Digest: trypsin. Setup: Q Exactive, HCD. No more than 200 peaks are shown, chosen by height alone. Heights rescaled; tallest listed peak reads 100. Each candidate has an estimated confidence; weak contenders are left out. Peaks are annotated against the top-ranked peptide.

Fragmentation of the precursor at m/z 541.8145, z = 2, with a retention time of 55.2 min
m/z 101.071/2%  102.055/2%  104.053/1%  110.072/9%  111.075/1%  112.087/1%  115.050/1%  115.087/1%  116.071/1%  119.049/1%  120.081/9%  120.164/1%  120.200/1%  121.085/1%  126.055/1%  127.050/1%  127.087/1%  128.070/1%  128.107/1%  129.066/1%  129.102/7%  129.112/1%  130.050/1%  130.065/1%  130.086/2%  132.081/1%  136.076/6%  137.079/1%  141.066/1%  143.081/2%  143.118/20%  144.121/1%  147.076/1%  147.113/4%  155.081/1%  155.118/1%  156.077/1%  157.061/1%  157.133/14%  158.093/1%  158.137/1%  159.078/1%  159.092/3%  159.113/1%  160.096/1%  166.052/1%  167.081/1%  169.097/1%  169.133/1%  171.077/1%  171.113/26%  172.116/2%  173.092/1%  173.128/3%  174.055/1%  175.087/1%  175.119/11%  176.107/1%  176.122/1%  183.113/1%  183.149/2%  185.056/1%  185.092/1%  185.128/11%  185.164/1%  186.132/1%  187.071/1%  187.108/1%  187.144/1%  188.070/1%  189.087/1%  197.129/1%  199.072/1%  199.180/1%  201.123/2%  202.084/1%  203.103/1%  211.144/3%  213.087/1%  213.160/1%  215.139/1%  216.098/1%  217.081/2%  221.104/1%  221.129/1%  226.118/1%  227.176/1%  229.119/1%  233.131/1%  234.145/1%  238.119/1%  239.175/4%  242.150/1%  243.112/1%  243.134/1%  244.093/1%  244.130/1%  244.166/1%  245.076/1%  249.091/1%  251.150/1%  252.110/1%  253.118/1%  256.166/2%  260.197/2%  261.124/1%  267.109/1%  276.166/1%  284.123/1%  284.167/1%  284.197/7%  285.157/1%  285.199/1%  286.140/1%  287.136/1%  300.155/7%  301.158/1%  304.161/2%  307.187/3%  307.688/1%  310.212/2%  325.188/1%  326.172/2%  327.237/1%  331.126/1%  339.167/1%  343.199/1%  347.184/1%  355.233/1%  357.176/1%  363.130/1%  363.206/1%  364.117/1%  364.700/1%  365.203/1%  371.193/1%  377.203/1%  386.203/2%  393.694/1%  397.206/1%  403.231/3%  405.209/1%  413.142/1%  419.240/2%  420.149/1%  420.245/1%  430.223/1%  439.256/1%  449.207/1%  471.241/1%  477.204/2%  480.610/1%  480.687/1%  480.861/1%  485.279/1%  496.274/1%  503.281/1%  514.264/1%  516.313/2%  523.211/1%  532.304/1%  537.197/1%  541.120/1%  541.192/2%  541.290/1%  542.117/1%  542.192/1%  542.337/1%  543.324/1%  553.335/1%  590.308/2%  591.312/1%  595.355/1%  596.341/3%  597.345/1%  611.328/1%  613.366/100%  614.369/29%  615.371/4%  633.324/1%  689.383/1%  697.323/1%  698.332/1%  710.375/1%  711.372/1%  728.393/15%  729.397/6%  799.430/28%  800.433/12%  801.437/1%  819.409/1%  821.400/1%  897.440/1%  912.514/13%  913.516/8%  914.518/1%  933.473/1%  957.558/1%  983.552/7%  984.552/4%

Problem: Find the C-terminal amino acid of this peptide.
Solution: The residue is arginine (R).

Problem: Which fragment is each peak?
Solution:
mz,ion
175.12,y1+
304.16,y2+
403.23,y3+
516.31,y4+
613.37,y5+
307.19,y5++
728.39,y6+
364.70,y6++
799.43,y7+
912.51,y8+
983.55,y9+
171.11,b2+
284.20,b3+
355.23,b4+
158.09,y1-NH3+
287.14,y2-NH3+
386.20,y3-NH3+
595.36,y5-H2O+
596.34,y5-NH3+
711.37,y6-NH3+
143.12,a2+
327.24,a4+
157.13,int AI-CO
159.08,int AD-CO
183.15,int PL-CO
185.09,int DP-CO
185.13,int AI
185.16,int LV-CO
187.07,int AD
201.12,int VE-CO
211.14,int PL
213.09,int DP
213.16,int LV
229.12,int VE
256.17,int AIA
284.12,int ADP
300.16,int IAD
310.21,int PLV
326.17,int DPL
371.19,int AIAD
397.21,int IADP
439.26,int PLVE
102.06,imm(E)
112.09,imm(R-NH3)
129.11,imm(R)
144.12,a2+ isotope
158.14,int AI-CO isotope
172.12,b2+ isotope
176.12,y1+ isotope
186.13,int AI isotope
285.20,b3+ isotope
301.16,int IAD isotope
307.69,y5++ isotope
365.20,y6++ isotope
597.35,y5-NH3+ isotope
614.37,y5+ isotope
615.37,y5+ 2nd isotope
729.40,y6+ isotope
800.43,y7+ isotope
801.44,y7+ 2nd isotope
913.52,y8+ isotope
914.52,y8+ 2nd isotope
984.55,y9+ isotope

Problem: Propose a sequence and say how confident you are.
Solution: VAIADPLVER, probability 99%